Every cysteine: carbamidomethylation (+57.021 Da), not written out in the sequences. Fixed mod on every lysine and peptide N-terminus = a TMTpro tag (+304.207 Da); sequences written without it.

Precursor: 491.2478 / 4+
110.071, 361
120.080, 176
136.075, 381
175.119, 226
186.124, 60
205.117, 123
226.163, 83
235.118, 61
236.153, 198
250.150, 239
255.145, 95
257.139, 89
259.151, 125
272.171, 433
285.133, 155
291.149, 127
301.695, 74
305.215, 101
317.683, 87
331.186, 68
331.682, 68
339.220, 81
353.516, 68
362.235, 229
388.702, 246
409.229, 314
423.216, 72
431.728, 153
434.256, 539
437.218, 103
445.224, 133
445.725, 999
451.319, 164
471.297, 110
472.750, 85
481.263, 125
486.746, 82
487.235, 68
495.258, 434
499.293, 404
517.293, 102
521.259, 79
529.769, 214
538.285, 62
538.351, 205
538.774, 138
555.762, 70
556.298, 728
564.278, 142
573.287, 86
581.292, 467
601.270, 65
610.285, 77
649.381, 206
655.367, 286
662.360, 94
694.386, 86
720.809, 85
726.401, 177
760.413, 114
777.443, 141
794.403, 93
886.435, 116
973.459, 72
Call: GHYNNVSCAVFHPR
Match confidence: very high
Close rivals: none found
Modifications: only the fixed ones | Chemical formula: C80[13C]7H129N25[15N]2O23S | Intensity explained: 64% | Protein match: Coatomer subunit alpha (COPA, P53621) | Position in protein: 247-260 | Protein's organism: Homo sapiens | Order taken from the database: none
Ions assigned:
445.725  b5²⁺
556.298  y4
495.258  b6²⁺
272.171  y2
499.293  b2
136.075  imm Y
110.071  imm H
409.229  y3
655.367  y5
388.702  b4²⁺
250.150  b2²⁺
362.235  b1
175.119  y1
529.769  b7-H2O²⁺
726.401  y6
120.080  imm F
285.133  int. FH
564.278  b12³⁺
538.774  b7²⁺
205.117  y3²⁺
886.435  y7
471.297  a2
305.215  tag ion
255.145  y2-NH3
662.360  b3
257.139  int. FH-CO
486.746  parent-H2O⁴⁺
973.459  y8
331.682  b3²⁺
487.235  y8²⁺
538.285  y4-H2O
235.118  int. HP

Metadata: The sample was taken from Homo sapiens. Sample details: run type: fraction series; material: spinal cord tissue; extract: high-pH reversed-phase peptide fraction; fraction: 87. Digestion: trypsin. Instrument = Orbitrap Astral; fragmentation = HCD.